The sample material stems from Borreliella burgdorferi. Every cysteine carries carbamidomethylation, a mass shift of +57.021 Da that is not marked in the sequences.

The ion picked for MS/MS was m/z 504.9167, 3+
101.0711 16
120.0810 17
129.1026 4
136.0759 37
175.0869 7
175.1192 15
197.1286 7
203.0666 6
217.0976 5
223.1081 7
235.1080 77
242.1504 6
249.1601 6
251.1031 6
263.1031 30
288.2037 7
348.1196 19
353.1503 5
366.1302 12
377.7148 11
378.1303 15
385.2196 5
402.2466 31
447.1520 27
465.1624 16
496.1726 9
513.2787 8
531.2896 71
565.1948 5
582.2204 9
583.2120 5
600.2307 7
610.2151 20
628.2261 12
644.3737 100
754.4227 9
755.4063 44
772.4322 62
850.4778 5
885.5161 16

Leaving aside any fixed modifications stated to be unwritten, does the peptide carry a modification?
Yes, it bears deamidation on N3.

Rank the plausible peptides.
DFN(+0.98)SYIQLENLR
Reliability: high

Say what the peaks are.
101.0711 is imm. Q, 120.0810 is imm. F, 136.0759 is imm. Y, 175.1192 is y1, 203.0666 is internal-N(+0.98)S, 223.1081 is internal-SY-CO, 235.1080 is a2, 242.1504 is internal-IQ, 251.1031 is internal-SY, 263.1031 is b2, 288.2037 is y2, 348.1196 is internal-N(+0.98)SY-H2O, 366.1302 is internal-N(+0.98)SY, 377.7148 is y6-H2O²⁺, 378.1303 is b3, 385.2196 is y3-NH3, 402.2466 is y3, 447.1520 is b4-H2O, 465.1624 is b4, 513.2787 is y4-H2O, 531.2896 is y4, 600.2307 is a5, 610.2151 is b5-H2O, 628.2261 is b5, 644.3737 is y5, 754.4227 is y6-H2O, 755.4063 is y6-NH3, 772.4322 is y6, 885.5161 is y7